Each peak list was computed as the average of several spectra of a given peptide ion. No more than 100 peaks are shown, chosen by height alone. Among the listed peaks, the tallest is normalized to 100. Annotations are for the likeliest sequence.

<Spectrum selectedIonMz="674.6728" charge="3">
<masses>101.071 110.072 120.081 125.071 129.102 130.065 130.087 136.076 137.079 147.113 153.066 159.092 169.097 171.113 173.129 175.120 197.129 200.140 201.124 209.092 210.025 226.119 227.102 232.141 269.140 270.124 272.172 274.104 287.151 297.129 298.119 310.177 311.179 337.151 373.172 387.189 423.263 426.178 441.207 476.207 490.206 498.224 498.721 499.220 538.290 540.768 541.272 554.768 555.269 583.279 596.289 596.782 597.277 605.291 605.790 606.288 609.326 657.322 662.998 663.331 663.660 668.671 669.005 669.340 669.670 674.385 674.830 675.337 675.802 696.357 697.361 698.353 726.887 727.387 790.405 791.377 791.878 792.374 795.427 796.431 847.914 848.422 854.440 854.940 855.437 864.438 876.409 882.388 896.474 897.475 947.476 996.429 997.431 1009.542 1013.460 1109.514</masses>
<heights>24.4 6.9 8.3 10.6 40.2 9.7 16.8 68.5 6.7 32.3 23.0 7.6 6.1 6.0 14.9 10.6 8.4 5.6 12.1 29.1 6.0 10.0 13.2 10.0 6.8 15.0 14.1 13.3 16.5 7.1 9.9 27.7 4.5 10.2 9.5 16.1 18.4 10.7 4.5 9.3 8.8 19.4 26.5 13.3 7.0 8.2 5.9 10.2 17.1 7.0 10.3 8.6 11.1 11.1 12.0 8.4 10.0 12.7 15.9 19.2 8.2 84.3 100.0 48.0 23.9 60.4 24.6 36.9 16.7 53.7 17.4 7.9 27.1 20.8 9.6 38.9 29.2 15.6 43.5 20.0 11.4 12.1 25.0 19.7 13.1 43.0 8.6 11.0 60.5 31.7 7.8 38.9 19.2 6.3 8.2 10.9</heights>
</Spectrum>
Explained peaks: 101.071 [a1], 129.102 [y1-H2O], 130.087 [y1-NH3], 136.076 [Imm-Y], 137.079 [Imm-Y iso1], 147.113 [y1], 159.092 [Imm-W], 173.129 [int(TV-CO)], 201.124 [int(TV)], 274.104 [int(SAD)], 287.151 [a2], 298.119 [b2-NH3], 310.177 [y2], 311.179 [y2 iso1], 373.172 [int(VSAD)], 387.189 [int(SADL)], 423.263 [y3], 426.178 [b3-NH3], 441.207 [b7-H2O 2+], 498.224 [b8-H2O 2+], 498.721 [b8-NH3 2+], 499.220 [b8-NH3 2+ iso1], 538.290 [y4], 554.768 [b9-H2O 2+], 605.291 [b10-H2O 2+], 605.790 [b10-NH3 2+], 606.288 [b10-NH3 2+ iso1], 609.326 [y5], 668.671 [p-H2O 3+], 669.005 [p-H2O 3+ iso1], 669.340 [p-H2O 3+ iso2], 669.670 [p-H2O 3+ iso3], 696.357 [y6], 697.361 [y6 iso1], 698.353 [y6 iso2], 790.405 [y14 2+], 791.377 [b14-H2O 2+], 791.878 [b14-H2O 2+ iso1], 792.374 [b14-H2O 2+ iso2], 795.427 [y7], 796.431 [y7 iso1], 847.914 [b15-H2O 2+], 848.422 [b15-H2O 2+ iso1], 854.440 [y15 2+], 854.940 [y15 2+ iso1], 855.437 [y15 2+ iso2], 882.388 [b7-NH3], 896.474 [y8], 897.475 [y8 iso1], 947.476 [y16 2+], 996.429 [b8-NH3], 997.431 [b8-NH3 iso1], 1013.460 [b8], 1109.514 [b9-NH3]
Matches:
1. QWQERGNNLTVSADLYK	0.99
Mods: none | Formula: C88H136N26O29 | Cleavages seen: 12 of 16 | Residues the ladder does not order: E4-N8

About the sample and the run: The biological material was derived from Escherichia coli. MS2 fragmentation method: HCD.